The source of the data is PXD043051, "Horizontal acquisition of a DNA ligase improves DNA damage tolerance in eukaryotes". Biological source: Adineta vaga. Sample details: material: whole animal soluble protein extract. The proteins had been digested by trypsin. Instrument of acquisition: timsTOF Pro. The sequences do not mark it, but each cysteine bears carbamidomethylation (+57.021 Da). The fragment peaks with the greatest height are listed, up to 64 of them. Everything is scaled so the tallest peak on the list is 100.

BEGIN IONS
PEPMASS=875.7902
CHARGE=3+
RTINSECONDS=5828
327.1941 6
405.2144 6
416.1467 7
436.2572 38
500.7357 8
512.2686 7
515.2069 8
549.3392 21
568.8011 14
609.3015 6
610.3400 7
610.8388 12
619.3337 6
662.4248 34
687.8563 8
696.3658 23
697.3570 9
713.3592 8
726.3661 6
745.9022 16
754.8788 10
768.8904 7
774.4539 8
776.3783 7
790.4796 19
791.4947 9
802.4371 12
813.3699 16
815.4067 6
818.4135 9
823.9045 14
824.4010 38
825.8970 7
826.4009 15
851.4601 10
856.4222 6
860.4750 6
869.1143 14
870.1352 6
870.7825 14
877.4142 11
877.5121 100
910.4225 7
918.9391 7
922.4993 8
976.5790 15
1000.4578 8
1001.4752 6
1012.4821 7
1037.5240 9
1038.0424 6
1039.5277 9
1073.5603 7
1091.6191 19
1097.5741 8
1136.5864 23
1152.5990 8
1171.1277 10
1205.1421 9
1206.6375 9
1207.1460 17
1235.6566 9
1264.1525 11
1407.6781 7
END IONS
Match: VDAFGWHPIIVNGQDVSQLLAAFK (90%)
Chemical formula: C123H185N31O33
Theoretical neutral mass: 2624.3751 Da
Intensity explained: 41%
Cleavages seen: 12 of 23
Neutral mass: 2624.349 Da
Order not fixed by the main ion series: V1-H7, N12-G13, A21-K24
Interpreted peaks: y4 (436.2572), y5 (549.3392), b10²⁺ (568.8011), y11²⁺ (610.3400), y6 (662.4248), y7 (790.4796), b7 (813.3699), y8-NH3 (860.4750), precursor-NH3³⁺ (870.1352), y8 (877.5121), b8 (910.4225), y9 (976.5790), y10 (1091.6191), b10 (1136.5864), b11 (1235.6566)